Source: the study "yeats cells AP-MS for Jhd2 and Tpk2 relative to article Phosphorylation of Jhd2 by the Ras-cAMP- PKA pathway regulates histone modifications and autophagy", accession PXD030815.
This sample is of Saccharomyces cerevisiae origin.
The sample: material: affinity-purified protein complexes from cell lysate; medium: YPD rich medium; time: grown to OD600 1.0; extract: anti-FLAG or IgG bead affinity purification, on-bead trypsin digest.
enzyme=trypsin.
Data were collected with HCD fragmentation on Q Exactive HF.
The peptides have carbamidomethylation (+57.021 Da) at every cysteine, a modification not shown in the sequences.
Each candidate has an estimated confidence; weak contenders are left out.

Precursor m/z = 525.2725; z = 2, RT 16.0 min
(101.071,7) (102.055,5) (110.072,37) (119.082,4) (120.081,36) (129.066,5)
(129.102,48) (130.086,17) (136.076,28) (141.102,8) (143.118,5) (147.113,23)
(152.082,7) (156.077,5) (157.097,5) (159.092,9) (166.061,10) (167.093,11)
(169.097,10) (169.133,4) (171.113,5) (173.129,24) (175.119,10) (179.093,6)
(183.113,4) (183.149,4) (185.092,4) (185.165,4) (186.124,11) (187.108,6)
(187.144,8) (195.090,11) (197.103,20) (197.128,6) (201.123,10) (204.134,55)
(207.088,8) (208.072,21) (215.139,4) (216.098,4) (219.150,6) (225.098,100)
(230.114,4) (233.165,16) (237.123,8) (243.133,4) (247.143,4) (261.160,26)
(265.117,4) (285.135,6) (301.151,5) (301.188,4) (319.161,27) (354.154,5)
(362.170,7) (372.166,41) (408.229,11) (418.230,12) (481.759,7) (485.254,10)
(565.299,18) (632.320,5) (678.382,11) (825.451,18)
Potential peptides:
* SHFIFVDGK	99%
Molecular formula: C50H72N12O13
Monoisotopic mass: 1048.5342 Da
Precursor mass error: -3.6 ppm
Intensity explained: 69%
Backbone bonds with an ion: 8 of 8
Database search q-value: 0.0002
Protein match: Peroxiredoxin DOT5 (DOT5, P40553)
Residues: 176-184
Marked peaks: 110.072 = H immonium; 120.081 = F immonium; 129.102 = y1-H2O; 130.086 = y1-NH3; 147.113 = y1; 186.124 = y2-H2O; 187.108 = y2-NH3; 197.103 = a2; 204.134 = y2; 207.088 = b2-H2O; 219.150 = internal-FV-CO; 225.098 = b2; 233.165 = internal-FI-CO; 247.143 = internal-FV; 261.160 = internal-FI; 285.135 = internal-HF; 301.151 = y3-H2O; 319.161 = y3; 354.154 = b3-H2O; 362.170 = internal-FVD; 372.166 = b3; 408.229 = internal-FIF; 418.230 = y4; 481.759 = y8(2+); 485.254 = b4; 565.299 = y5; 632.320 = b5; 678.382 = y6; 825.451 = y7